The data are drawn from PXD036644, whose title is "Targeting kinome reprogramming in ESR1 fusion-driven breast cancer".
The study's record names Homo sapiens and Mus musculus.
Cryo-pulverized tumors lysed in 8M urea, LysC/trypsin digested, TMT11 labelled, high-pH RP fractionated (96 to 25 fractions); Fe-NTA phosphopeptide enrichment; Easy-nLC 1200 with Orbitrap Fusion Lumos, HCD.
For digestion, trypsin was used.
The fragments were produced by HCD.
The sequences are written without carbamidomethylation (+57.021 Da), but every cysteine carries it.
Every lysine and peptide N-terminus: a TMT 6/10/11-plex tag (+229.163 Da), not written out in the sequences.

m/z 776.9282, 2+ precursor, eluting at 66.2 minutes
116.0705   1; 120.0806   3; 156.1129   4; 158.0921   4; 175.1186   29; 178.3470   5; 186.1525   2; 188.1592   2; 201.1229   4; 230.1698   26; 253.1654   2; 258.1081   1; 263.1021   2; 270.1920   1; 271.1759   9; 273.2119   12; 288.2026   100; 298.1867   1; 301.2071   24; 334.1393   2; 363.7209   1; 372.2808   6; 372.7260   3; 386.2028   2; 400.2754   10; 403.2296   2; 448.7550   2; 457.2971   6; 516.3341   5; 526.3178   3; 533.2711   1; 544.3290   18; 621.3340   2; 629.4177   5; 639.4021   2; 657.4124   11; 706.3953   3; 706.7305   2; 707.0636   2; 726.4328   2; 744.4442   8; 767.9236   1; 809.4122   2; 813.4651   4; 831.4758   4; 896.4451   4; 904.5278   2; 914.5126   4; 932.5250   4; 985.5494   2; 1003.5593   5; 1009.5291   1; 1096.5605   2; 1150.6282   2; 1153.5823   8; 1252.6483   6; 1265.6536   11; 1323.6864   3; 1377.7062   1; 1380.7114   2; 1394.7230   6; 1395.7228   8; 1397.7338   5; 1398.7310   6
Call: AVGSISSTAFDIR, high, 99%
Elemental formula: C65[13C]4H114N17[15N]O22
Share of listed intensity explained: 85%
Order taken from the database: none
What each peak is: 288.2026: y2, 175.1186: y1, 230.1698: whole tag, 301.2071: b1, 544.3290: b4, 273.2119: a1, 657.4124: b5, 1265.6536: b11, 400.2754: b2, 271.1759: y2-NH3, 1153.5823: y11, 744.4442: b6, 457.2971: b3, 1252.6483: y12, 372.2808: a2, 629.4177: a5, 516.3341: a4, 1003.5593: b9, 914.5126: b8-H2O, 831.4758: b7, 813.4651: b7-H2O, 158.0921: y1-NH3, 932.5250: b8, 201.1229: internal SI, 896.4451: y8, 526.3178: b4-H2O, 120.0806: F immonium, 985.5494: b9-H2O, 263.1021: internal FD, 726.4328: b6-H2O, 1096.5605: y10, 334.1393: internal AFD, 386.2028: y3-NH3, 639.4021: b5-H2O, 904.5278: a8, 809.4122: y7, 621.3340: y5, 403.2296: y3, 1150.6282: b10, 767.9236: parent-H2O++, 533.2711: y4-NH3, 270.1920: y2-H2O, 1009.5291: y9